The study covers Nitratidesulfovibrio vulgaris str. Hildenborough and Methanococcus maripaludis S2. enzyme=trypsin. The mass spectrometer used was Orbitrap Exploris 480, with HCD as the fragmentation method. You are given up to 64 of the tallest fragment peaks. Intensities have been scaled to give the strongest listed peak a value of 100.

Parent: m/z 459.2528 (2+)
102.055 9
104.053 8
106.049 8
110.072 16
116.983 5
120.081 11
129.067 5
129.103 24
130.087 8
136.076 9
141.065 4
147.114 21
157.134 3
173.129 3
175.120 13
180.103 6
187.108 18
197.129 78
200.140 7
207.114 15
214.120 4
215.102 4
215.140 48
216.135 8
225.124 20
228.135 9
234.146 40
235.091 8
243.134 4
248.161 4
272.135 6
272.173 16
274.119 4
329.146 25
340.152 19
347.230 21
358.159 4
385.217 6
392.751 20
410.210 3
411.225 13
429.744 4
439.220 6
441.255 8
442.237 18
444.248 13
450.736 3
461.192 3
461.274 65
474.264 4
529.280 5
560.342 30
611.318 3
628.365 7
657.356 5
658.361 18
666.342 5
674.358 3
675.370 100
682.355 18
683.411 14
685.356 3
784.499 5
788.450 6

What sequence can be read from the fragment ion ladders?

Precursor at m/z 459.2528 and 2+, hence neutral mass 916.491 Da.

y ions read from the C-terminal end; the starting point is water plus a proton (19.018):
y1 147.114: +128.096 = K
y2 234.146: +87.032 = S
y3 347.230: +113.084 = L/I
y4 461.274: +114.044 = N
y5 560.342: +99.068 = V
y6 675.370: +115.028 = D
y7 788.450: +113.080 = L/I
From the end of the y ladder to the whole peptide (MH+): 129.05 = E

The b ions, taken from the N-terminus, build up from a proton (1.007):
b2 243.134: +242.127 = a gap that fits E + L/I, or K + N (order open)
b3 358.159: +115.025 = D

ELDVNLSK matches; calculated mass 916.487 Da. The ladders do not distinguish L from I.

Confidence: high, 99%
Fragment annotation:
147.11 y1 +K
234.15 y2 +S
347.23 y3 +L
461.27 y4 +N
560.34 y5 +V
675.37 y6 +D
788.45 y7 +L
243.13 b2 +EL
358.16 b3 +D
129.10 y1-H2O
130.09 y1-NH3
216.14 y2-H2O
444.25 y4-NH3
657.36 y6-H2O
225.12 b2-H2O
340.15 b3-H2O
439.22 b4-H2O
666.34 b6-H2O
102.06 a1
215.14 a2
450.74 parent-NH3²⁺
187.11 internal DV-CO
200.14 internal NL-CO
214.12 internal VN
215.10 internal DV
228.14 internal NL
329.15 internal DVN